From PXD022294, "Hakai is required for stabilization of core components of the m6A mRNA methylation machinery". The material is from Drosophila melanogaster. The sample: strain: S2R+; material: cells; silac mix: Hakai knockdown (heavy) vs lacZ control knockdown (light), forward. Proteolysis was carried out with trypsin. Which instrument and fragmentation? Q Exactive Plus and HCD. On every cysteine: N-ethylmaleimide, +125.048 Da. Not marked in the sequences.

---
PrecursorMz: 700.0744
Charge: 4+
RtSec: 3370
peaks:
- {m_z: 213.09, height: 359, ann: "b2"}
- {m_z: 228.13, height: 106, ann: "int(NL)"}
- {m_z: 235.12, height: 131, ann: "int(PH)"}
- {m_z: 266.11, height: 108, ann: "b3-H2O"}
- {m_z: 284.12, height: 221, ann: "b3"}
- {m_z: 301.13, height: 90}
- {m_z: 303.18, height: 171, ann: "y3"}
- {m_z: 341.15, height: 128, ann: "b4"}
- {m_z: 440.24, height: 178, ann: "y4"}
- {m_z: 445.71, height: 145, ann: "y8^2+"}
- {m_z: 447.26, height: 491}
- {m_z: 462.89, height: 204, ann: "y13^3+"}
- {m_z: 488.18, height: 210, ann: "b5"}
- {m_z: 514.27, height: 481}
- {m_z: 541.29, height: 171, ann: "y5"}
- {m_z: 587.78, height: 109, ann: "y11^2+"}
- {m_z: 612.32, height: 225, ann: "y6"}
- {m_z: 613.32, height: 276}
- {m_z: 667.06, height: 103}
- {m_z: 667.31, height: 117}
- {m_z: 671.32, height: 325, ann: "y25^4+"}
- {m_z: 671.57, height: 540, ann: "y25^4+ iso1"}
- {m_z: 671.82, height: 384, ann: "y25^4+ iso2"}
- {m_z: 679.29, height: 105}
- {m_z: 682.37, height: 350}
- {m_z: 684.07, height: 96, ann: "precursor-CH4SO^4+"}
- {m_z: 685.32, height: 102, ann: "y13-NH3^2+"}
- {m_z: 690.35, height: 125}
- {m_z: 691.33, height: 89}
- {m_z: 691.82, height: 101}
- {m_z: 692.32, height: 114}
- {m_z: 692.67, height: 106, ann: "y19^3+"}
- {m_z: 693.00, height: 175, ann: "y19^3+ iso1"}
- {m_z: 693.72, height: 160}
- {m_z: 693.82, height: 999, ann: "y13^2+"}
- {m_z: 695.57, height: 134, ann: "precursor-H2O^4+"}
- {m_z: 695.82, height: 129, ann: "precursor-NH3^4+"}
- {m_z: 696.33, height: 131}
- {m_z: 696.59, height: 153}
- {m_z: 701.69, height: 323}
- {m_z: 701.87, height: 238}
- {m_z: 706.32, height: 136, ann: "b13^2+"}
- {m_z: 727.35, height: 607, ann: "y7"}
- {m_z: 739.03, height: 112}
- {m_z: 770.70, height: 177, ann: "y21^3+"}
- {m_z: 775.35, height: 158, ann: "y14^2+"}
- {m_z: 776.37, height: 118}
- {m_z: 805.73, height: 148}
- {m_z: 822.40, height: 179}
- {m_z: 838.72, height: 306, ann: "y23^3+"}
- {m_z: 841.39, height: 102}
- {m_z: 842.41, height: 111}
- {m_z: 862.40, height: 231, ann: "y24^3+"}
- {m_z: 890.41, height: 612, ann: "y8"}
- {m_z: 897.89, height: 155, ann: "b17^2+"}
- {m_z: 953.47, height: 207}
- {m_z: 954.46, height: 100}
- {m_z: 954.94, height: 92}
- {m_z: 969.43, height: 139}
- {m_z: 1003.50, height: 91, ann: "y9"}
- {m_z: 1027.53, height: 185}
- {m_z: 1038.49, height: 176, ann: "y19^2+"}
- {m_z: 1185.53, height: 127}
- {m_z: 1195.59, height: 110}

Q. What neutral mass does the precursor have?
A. (m/z − 1.00728) × 4 = 2796.268 Da.

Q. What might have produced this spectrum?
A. DPAGM[Oxidation]PHPAKETYPDGNLYDATHGAR (near certain)